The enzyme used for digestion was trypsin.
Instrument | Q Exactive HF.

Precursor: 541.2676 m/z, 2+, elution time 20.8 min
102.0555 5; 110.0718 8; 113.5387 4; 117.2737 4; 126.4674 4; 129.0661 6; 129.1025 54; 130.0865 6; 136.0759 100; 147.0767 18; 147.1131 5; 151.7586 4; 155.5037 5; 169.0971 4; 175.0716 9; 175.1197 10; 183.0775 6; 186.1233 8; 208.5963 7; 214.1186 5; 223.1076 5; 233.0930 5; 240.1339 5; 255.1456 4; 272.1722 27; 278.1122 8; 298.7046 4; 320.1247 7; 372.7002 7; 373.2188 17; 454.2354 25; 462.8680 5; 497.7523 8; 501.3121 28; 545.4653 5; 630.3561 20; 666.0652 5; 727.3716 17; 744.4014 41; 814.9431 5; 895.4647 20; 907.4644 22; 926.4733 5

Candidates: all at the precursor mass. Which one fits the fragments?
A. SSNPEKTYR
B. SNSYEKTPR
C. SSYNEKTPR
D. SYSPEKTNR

Answer: C, SSYNEKTPR. Matching b and y ions: 5 for A, 6 for B, 11 for C and 4 for D.

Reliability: high, 99%
Matched peaks: 136.0759 (imm(Y)); 744.4014 (y6); 501.3121 (y4); 272.1722 (y2); 454.2354 (y7(2+)); 907.4644 (y7); 630.3561 (y5); 147.0767 (a2); 727.3716 (y6-NH3); 373.2188 (y3); 175.1197 (y1); 175.0716 (b2); 278.1122 (internal YN); 497.7523 (y8(2+)); 372.7002 (y6(2+)); 320.1247 (b3-H2O); 102.0555 (imm(E)); 255.1456 (y2-NH3)